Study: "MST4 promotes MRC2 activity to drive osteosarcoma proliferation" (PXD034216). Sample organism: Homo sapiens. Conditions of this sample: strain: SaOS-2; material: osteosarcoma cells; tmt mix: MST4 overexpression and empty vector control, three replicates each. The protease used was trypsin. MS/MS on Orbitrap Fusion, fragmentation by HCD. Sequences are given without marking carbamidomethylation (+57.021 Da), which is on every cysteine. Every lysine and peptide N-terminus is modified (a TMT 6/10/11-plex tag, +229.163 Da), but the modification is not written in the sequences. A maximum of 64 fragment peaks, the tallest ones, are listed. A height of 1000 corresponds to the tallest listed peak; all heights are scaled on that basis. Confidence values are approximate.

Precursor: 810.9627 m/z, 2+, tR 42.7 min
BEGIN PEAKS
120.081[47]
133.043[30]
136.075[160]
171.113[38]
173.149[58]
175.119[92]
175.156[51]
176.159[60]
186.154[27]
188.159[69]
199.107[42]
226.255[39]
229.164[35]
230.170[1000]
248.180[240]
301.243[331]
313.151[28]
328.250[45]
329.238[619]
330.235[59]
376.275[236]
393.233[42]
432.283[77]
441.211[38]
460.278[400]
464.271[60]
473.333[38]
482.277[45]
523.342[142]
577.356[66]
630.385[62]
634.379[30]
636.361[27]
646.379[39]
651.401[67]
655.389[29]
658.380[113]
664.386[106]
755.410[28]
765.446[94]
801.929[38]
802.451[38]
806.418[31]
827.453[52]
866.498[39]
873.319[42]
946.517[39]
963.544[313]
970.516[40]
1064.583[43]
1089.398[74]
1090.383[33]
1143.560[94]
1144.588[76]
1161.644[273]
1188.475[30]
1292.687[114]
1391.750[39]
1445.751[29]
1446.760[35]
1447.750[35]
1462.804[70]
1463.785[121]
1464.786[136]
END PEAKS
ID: VMPTPTNQFK (99%)
Elemental formula: C68[13C]8H123N15[15N]2O19S
Calculated mass: 1619.9111 Da
Intensity explained: 65%
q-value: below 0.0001
Protein: G2 and S phase-expressed protein 1 (GTSE1, Q9NYZ3)
Location: 462-471
Species: Homo sapiens
Observed mass: 1619.911 Da
Order not shown by the fragments: none
Peaks accounted for:
  120.081 imm(F)
  171.113 internal PT-CO
  199.107 internal PT
  230.170 whole tag
  301.243 a1+
  313.151 internal PTN
  329.238 b1+
  376.275 y1+
  432.283 a2+
  441.211 internal PTNQ
  460.278 b2+
  482.277 y6++
  523.342 y2+
  630.385 a4+
  634.379 y3-NH3+
  651.401 y3+
  658.380 b4+
  765.446 y4+
  802.451 precursor-NH3++
  866.498 y5+
  946.517 y6-NH3+
  963.544 y6+
  970.516 b7+
  1064.583 y7+
  1161.644 y8+
  1292.687 y9+